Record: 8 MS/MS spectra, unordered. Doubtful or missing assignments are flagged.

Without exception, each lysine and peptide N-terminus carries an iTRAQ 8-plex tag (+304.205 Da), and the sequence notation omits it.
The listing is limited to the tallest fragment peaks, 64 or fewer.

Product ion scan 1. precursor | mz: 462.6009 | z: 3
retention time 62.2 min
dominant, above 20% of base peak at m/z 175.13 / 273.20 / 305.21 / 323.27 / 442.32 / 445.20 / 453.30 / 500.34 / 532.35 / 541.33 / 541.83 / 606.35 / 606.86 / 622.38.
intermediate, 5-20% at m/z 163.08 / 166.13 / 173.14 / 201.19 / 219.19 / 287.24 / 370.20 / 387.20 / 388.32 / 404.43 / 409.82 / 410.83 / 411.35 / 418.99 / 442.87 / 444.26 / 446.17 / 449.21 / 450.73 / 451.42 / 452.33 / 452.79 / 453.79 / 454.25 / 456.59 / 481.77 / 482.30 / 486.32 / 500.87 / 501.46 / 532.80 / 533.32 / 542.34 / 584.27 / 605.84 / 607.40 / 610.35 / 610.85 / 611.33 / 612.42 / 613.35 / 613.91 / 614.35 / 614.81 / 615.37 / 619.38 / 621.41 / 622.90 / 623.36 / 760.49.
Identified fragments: no ion series assigned
Match: unassigned
Observed mass: 1384.781 Da

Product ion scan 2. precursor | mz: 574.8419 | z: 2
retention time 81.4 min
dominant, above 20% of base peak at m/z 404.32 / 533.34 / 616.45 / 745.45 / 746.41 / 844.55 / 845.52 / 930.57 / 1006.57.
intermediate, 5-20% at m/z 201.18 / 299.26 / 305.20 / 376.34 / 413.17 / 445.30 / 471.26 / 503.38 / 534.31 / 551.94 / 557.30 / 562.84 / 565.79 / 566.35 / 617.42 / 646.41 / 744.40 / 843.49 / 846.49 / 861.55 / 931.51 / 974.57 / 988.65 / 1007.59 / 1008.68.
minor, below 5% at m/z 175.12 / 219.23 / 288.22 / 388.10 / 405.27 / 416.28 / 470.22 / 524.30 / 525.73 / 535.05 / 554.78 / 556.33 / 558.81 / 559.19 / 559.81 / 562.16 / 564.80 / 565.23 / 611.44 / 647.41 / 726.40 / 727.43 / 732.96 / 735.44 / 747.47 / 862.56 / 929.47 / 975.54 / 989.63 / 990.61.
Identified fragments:
175.12,y1
288.22,y2
416.28,y3
503.38,y4
616.45,y5
745.45,y6
404.32,b1
533.34,b2
646.41,b3
861.55,b5
974.57,b6
727.43,y6-H2O
843.49,b5-H2O
844.55,b5-NH3
376.34,a1
565.79,precursor-H2O++
405.27,b1 M+1
534.31,b2 M+1
617.42,y5 M+1
647.41,b3 M+1
746.41,y6 M+1
845.52,b5-NH3 M+1
862.56,b5 M+1
975.54,b6 M+1
Match: VELSQLR
ID confidence: 90%
Molecular formula: C43[13C]7H89N14[15N]O15
Calculated monoisotopic mass: 1147.6868 Da
Observed mass: 1147.669 Da

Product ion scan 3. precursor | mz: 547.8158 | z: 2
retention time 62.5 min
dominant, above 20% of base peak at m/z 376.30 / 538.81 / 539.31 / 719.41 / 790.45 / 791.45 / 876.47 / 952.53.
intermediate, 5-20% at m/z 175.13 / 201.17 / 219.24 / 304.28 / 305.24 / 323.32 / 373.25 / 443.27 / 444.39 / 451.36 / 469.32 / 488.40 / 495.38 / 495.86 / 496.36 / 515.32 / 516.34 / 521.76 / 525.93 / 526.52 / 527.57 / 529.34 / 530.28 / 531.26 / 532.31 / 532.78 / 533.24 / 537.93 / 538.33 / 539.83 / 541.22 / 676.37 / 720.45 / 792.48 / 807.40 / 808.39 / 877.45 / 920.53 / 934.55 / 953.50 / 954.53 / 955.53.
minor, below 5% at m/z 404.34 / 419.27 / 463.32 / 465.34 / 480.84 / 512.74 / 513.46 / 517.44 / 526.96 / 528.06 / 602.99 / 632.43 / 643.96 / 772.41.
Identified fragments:
175.13,y1
419.27,y3
533.24,y4
632.43,y5
719.41,y6
376.30,b1
463.32,b2
676.37,b4
807.40,b5
920.53,b6
515.32,y4-H2O
516.34,y4-NH3
790.45,b5-NH3
538.81,precursor-H2O++
720.45,y6 M+1
791.45,b5-NH3 M+1
808.39,b5 M+1
Match: ASVNMLR
ID confidence: 85%
Molecular formula: C39[13C]7H83N14[15N]O13S
Calculated monoisotopic mass: 1093.6221 Da
Observed mass: 1093.617 Da

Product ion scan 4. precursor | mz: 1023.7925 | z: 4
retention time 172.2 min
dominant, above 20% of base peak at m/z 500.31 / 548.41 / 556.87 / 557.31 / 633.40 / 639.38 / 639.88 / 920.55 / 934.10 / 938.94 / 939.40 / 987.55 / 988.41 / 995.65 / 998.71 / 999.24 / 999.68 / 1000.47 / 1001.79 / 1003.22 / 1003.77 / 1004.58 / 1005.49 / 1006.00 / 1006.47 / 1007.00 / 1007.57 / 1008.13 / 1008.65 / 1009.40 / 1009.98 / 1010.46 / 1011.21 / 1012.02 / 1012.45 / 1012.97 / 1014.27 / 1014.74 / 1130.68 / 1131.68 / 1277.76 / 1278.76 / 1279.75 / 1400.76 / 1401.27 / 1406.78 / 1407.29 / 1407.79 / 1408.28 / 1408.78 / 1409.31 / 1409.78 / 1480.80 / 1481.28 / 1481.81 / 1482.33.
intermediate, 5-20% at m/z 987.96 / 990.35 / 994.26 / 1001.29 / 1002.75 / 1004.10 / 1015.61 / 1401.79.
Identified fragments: no ion series assigned
Match: none found
Observed mass: 4091.141 Da

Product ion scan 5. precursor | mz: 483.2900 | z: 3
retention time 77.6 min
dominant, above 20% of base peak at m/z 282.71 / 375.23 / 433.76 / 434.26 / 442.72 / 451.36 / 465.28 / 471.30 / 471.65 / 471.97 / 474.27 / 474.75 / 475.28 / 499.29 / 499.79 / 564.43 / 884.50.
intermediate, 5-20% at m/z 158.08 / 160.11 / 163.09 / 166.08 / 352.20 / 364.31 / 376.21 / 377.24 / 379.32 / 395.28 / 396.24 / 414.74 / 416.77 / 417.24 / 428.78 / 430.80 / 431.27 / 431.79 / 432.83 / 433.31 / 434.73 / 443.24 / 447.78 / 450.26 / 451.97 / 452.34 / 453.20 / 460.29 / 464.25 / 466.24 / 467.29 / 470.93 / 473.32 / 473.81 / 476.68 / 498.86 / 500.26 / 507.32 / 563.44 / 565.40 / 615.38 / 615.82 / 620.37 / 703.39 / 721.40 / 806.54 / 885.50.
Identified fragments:
451.36,y1
564.43,y2
282.71,y2++
364.31,y3++
414.74,y4++
434.26,b1
620.37,b3
721.40,b4
884.50,b5
442.72,b5++
499.29,b6++
433.31,y1-H2O
498.86,y6-H2O++
703.39,b4-H2O
352.20,b4-H2O++
433.76,b5-H2O++
565.40,y2 M+1
885.50,b5 M+1
Match: EVSTYIK
ID confidence: 75%
Observed mass: 1446.848 Da

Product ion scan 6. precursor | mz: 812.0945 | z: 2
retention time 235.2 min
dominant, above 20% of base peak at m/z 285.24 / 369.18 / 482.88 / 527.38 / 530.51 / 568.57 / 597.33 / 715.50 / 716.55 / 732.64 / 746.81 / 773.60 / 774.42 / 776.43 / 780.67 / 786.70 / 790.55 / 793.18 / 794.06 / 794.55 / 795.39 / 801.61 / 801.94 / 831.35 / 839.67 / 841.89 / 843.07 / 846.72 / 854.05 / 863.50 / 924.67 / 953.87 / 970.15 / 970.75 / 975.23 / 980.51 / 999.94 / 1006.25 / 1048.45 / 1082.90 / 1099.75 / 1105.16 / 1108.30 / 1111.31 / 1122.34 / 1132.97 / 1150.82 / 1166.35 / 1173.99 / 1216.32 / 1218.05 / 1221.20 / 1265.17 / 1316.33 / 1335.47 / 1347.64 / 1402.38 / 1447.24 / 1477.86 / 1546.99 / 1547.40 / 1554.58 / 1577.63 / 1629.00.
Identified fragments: no ion series assigned
Match: not identified
Observed mass: 1622.174 Da

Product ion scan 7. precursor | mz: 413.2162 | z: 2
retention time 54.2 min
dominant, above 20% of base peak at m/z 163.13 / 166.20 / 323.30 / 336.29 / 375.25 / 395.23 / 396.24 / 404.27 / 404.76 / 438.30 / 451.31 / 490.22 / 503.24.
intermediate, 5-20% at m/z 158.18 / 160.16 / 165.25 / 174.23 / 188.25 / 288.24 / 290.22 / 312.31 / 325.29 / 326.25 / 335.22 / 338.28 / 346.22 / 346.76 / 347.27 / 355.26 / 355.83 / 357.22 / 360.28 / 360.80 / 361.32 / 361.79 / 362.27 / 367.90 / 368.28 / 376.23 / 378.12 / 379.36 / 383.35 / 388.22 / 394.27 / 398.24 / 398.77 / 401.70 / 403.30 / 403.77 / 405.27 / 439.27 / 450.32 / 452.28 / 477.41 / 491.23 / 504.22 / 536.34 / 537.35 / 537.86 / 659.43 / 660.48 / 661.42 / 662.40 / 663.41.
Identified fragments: no ion series assigned
Match: not identified
Observed mass: 824.418 Da

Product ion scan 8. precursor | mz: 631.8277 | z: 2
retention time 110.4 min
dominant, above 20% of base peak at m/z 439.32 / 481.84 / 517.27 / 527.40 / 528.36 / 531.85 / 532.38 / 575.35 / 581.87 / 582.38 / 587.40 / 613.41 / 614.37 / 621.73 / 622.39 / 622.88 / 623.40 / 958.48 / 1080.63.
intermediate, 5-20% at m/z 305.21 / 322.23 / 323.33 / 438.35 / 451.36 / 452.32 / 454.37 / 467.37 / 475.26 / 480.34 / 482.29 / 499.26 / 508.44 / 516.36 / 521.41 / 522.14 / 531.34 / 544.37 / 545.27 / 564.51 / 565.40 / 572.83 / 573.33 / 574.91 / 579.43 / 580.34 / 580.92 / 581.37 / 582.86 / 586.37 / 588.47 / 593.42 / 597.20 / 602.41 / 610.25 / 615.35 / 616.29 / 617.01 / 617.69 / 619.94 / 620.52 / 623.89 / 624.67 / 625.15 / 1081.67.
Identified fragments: no ion series assigned
Match: unidentified
Observed mass: 1261.641 Da

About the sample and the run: Species: Rattus norvegicus. Sample details: strain: Sprague Dawley; material: primary neonatal cardiomyocytes; treatment: anti-Flag immunoprecipitation; medium: DMEM/F12 with 10% fetal bovine serum; mixed conditions: 3 Flag-MEF2A transfected and 3 non-transfected control IPs. The enzyme used for digestion was trypsin. Setup: Orbitrap Fusion, CID. Fragment m/z values are accurate only to about 0.5.